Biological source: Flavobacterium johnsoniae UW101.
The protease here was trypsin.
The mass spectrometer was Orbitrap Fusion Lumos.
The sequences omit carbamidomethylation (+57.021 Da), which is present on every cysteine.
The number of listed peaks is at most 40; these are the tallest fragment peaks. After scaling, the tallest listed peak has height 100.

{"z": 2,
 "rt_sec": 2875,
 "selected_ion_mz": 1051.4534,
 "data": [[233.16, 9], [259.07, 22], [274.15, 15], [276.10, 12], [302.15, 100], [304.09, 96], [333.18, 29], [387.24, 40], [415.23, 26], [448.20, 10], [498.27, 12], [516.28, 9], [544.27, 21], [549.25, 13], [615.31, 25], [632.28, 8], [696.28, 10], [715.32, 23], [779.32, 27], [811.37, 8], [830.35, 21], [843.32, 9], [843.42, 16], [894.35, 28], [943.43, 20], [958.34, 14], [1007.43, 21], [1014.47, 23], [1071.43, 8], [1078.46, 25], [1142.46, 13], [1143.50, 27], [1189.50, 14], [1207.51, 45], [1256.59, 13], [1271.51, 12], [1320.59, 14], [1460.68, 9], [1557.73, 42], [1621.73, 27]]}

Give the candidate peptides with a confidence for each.
DGMIPGFIEALDM[Oxidation]M[Oxidation]TDGEK
Confidence: 99%
Also possible: none

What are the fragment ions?
a3 = 276.10 | internal PGF = 302.15 | b3 = 304.09 | y3 = 333.18 | internal IPGF = 415.23 | y4 = 448.20 | internal PGFIE = 544.27 | y5 = 549.25 | internal PGFIEA = 615.31 | y6-CH4SO = 632.28 | y6 = 696.28 | y7-CH4SO = 779.32 | y7 = 843.32 | y8-CH4SO = 894.35 | y8 = 958.34 | y9-CH4SO = 1007.43 | y9 = 1071.43 | y10-CH4SO = 1078.46 | y10 = 1142.46 | y11-CH4SO = 1207.51 | y11 = 1271.51 | y12-CH4SO = 1320.59 | y15-CH4SO = 1621.73

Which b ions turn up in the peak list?
b3.